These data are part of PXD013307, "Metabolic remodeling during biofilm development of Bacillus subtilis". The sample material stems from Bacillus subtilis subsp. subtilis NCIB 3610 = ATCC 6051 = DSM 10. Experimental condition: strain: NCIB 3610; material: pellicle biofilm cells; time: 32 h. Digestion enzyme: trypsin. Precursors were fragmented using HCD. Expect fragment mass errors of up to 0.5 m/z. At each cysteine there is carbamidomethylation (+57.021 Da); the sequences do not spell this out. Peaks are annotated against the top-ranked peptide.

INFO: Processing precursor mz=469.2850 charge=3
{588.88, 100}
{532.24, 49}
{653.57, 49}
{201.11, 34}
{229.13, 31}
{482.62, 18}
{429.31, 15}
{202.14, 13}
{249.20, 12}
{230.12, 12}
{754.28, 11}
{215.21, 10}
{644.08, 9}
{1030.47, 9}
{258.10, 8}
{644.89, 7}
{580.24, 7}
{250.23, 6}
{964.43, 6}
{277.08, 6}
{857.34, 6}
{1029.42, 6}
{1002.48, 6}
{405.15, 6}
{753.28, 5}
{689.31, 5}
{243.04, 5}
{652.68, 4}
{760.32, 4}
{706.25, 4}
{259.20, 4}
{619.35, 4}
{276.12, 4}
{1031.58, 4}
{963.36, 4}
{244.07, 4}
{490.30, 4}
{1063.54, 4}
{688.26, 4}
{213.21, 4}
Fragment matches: no ion series assigned
Candidates: not identified